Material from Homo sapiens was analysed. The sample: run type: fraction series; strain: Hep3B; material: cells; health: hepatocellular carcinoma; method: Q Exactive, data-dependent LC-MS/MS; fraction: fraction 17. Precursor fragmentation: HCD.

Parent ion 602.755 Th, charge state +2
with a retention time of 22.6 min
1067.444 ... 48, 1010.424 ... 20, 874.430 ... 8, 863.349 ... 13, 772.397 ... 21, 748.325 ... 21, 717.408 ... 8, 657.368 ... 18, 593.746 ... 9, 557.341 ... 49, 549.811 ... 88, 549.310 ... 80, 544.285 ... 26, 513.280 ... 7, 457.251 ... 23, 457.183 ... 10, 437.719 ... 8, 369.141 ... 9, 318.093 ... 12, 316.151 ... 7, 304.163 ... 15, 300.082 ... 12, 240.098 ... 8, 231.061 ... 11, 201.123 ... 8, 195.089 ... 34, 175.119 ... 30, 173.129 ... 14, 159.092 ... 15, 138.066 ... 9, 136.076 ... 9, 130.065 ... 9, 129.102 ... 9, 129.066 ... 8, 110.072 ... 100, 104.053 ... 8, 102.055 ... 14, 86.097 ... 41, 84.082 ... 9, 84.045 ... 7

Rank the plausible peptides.
HGFDWEEER (confidence 0.99)

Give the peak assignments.
110.072 imm. H | 1067.444 y8 | 195.089 b2 | 175.119 y1 | 748.325 y5 | 1010.424 y7 | 159.092 imm. W | 304.163 y2 | 102.055 imm. E | 863.349 y6 | 457.183 b4 | 593.746 p-H2O++ | 84.045 imm. E-H2O

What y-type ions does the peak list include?
y1, y2, y5, y6, y7 and y8.